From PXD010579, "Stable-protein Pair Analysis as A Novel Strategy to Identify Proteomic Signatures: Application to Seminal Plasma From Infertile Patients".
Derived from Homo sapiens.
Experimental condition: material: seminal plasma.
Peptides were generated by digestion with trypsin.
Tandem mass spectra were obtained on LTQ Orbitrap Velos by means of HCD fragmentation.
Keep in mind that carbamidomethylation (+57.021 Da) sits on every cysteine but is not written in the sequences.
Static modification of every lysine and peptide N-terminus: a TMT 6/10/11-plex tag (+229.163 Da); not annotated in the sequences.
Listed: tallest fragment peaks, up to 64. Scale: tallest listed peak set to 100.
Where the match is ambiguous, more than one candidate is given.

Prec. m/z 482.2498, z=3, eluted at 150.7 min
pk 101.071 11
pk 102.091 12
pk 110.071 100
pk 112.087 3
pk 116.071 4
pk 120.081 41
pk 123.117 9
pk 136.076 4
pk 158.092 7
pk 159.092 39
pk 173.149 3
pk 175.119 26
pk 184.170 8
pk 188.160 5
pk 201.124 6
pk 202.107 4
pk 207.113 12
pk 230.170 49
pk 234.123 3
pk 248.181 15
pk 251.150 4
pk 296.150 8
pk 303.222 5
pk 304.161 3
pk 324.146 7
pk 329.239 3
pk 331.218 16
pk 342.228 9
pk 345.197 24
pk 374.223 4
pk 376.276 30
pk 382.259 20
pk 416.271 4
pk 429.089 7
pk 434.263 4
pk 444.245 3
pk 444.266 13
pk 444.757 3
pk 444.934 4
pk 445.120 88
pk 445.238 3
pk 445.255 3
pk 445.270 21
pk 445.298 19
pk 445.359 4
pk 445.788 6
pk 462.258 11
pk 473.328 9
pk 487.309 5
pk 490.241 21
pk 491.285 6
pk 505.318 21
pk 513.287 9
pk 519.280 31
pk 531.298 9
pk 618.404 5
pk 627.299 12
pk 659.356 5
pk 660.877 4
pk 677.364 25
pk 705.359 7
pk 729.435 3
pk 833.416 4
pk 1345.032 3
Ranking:
- TMGWLHWER (prob. 99%)
PTMs: only the fixed ones
Calculated mass: 1443.7284 Da
Matched intensity: 42%
Bond coverage: 8 of 8
Source protein: Alpha-galactosidase A (GLA, P06280)
Precursor neutral mass: 1443.728 Da
Cleavage: one end was not made by the enzyme
Fragment annotation: 175.119 -> y1 | 304.161 -> y2 | 490.241 -> y3 | 627.299 -> y4 | 331.218 -> b1 | 462.258 -> b2 | 519.280 -> b3 | 705.359 -> b4 | 158.092 -> y1-NH3 | 444.245 -> b2-H2O | 303.222 -> a1 | 434.263 -> a2 | 491.285 -> a3 | 677.364 -> a4 | 110.071 -> imm H | 112.087 -> imm R-NH3 | 159.092 -> imm W | 230.170 -> cleaved tag